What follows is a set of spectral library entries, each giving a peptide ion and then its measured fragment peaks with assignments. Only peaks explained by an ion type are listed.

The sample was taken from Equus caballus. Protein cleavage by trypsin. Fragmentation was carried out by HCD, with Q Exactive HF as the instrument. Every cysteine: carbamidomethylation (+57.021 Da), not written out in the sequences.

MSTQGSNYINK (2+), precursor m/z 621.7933
129.102	52	y1-H2O
130.086	37	y1-NH3
136.076	71	immonium Y
147.113	49	y1
191.085	41	a2
219.080	32	b2
261.156	38	y2
302.117	30	b3-H2O
422.170	22	GSNY internal
505.199	24	b5
738.379	30	y6
795.398	100	y7
906.443	34	y8-NH3
923.473	34	y8
1024.509	26	y9
1111.538	30	y10
Match confidence: near certain